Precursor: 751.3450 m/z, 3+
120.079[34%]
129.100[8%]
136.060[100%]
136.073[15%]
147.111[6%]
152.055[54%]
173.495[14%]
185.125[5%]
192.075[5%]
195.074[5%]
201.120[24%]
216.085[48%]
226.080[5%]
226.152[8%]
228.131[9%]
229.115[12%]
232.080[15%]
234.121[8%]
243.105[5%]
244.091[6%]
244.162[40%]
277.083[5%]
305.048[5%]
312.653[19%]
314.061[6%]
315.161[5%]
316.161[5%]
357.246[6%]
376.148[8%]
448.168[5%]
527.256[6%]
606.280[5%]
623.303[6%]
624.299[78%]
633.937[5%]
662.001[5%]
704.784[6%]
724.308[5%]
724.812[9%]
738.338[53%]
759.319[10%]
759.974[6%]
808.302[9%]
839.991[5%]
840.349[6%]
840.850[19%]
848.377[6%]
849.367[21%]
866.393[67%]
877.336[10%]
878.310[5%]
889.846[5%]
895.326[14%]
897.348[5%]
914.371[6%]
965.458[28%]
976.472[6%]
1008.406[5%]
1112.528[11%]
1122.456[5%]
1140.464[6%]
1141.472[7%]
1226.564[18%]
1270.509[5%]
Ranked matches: not identified
Precursor neutral mass: 2251.013 Da

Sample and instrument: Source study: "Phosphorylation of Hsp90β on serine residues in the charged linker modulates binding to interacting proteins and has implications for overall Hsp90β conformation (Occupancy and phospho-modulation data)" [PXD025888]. The sample was sourced from Homo sapiens. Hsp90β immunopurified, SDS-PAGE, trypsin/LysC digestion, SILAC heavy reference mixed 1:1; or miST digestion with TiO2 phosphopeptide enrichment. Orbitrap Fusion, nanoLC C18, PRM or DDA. Spectrometer: Orbitrap Fusion.